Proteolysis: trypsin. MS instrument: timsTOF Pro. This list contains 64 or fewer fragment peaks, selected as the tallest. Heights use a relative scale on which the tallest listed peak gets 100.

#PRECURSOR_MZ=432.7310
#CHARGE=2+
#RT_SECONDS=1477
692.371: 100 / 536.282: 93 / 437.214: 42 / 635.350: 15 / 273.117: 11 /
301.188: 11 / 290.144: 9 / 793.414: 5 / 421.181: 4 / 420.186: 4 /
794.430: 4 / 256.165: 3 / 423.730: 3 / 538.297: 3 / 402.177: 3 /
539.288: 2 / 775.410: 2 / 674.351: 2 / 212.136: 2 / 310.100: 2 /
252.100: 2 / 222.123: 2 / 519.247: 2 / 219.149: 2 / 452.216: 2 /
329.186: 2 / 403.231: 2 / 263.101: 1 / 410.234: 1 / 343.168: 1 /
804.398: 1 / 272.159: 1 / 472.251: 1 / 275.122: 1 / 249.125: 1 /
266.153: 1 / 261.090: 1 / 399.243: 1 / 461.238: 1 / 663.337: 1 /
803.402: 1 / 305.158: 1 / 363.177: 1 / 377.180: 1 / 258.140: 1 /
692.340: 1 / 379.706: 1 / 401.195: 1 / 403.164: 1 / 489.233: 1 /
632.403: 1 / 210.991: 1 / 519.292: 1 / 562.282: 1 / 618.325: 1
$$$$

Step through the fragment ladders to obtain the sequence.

A neutral mass of 863.447 Da follows from the precursor at m/z 432.7310 with charge 2+.

y fragments, read from the C-terminus, starting with one water and one proton (19.018):
y2 290.144: +271.126 = perhaps D + R (order unknown)
y3 437.214: +147.070 = F
y4 536.282: +99.068 = V
y5 635.350: +99.068 = V
y6 692.371: +57.021 = G
y7 793.414: +101.043 = T
Intact peptide (MH+) less the final y ion: 71.04 = A

From these steps alone: ATGVVF[gap 271.126].

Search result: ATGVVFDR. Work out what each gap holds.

271.126 Da is DR, whose residues add up to 271.128.
Its calculated mass is 863.450 Da, and the precursor gives 863.447.

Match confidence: 0.99
Fragment matches:
256.165 → int(GVV)
263.101 → int(FD)
273.117 → y2-NH3
290.144 → y2
301.188 → a4
329.186 → b4
403.231 → int(GVVF)
410.234 → b5-H2O
420.186 → y3-NH3
423.730 → precursor-H2O^2
437.214 → y3
461.238 → int(VVFD)
519.247 → y4-NH3
536.282 → y4
618.325 → y5-NH3
635.350 → y5
674.351 → y6-H2O
692.371 → y6
775.410 → y7-H2O
793.414 → y7